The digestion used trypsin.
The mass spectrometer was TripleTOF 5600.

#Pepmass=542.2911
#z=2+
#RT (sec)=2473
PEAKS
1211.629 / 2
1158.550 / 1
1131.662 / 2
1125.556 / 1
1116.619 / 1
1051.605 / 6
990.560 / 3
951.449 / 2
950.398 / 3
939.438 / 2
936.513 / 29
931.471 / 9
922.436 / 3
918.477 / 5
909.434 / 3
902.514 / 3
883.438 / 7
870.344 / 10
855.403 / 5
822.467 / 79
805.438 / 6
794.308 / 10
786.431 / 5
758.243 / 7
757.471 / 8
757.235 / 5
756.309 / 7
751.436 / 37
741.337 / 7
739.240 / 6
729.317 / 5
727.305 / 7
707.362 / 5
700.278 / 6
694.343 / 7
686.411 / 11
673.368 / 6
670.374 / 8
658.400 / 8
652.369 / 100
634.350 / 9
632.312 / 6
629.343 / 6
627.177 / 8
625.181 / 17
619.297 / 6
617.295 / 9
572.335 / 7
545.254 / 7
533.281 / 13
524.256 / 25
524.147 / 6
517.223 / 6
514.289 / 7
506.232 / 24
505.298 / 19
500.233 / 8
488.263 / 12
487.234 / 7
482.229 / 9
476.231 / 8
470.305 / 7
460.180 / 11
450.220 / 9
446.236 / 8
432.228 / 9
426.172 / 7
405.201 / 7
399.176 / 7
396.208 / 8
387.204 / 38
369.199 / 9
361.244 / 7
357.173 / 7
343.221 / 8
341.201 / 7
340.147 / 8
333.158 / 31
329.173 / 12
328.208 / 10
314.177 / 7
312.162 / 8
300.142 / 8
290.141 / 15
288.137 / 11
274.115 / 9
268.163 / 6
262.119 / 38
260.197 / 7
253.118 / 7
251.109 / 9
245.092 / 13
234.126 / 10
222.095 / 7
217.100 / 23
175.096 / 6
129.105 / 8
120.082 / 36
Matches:
1. FNAVFSGTLK	0.99
Mods: none | Formula: C51H78N12O14 | Calculated monoisotopic mass: 1082.5760 Da | Share of listed intensity explained: 42% | Cleavages seen: 7 of 9 | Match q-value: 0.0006 | Precursor neutral mass: 1082.568 Da
Ions assigned:
- 120.08: immonium F
- 234.13: a2+
- 245.09: b2-NH3+
- 260.20: y2+
- 262.12: b2+
- 333.16: b3+
- 361.24: y3+
- 432.23: b4+
- 488.26: y5-NH3+
- 505.30: y5+
- 533.28: parent-H2O++
- 634.35: y6-H2O+
- 652.37: y6+
- 751.44: y7+
- 805.44: y8-NH3+
- 822.47: y8+
- 936.51: y9+